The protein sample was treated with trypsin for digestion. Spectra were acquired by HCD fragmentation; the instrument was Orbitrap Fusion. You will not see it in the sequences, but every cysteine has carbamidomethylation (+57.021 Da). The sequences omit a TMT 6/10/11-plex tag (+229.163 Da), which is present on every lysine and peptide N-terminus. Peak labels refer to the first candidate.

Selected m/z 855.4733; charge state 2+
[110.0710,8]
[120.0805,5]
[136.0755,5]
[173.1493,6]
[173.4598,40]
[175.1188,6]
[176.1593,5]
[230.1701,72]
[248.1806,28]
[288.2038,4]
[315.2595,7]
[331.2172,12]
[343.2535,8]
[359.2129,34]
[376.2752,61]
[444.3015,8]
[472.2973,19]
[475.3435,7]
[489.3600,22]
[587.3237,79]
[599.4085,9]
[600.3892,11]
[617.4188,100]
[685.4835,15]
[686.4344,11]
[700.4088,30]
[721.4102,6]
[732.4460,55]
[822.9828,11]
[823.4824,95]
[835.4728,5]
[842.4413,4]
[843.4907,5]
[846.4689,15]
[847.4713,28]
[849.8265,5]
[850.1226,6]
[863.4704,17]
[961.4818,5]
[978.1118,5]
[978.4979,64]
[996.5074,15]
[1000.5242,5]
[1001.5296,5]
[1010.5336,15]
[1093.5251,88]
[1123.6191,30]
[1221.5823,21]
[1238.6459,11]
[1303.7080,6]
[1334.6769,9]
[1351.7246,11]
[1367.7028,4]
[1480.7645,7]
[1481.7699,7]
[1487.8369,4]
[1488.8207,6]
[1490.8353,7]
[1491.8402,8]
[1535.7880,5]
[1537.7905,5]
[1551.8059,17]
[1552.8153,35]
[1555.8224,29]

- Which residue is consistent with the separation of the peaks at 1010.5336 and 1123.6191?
  Gap: 113.0855 | Match: leucine or isoleucine (L/I) | Residue mass: 113.0841

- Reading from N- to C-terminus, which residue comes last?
  K (lysine).

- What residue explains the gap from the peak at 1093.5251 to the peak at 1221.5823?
  It works out to 128.0572, which fits glutamine (Q) (residue mass 128.0586).

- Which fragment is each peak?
  376.2752 -> y(1); 489.3600 -> y(2); 617.4188 -> y(3); 732.4460 -> y(4); 847.4713 -> y(5); 1010.5336 -> y(6); 1123.6191 -> y(7); 1238.6459 -> y(8); 1351.7246 -> y(9); 359.2129 -> b(1); 472.2973 -> b(2); 587.3237 -> b(3); 700.4088 -> b(4); 863.4704 -> b(5); 978.4979 -> b(6); 1093.5251 -> b(7); 1221.5823 -> b(8); 1334.6769 -> b(9); 599.4085 -> y(3)-H2O; 600.3892 -> y(3)-NH3; 331.2172 -> a(1); 444.3015 -> a(2); 835.4728 -> a(5); 846.4689 -> p-H2O(2+); 136.0755 -> imm Y; 230.1701 -> intact tag

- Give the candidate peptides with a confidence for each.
  * ELDLYDN(+0.98)QIK 99%

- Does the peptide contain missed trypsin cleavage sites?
  Missed sites: 0.

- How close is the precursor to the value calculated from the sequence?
  Error +1.8 ppm vs. calculated m/z 855.4717.

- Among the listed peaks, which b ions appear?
  b1, b2, b3, b4, b5, b6, b7, b8 and b9.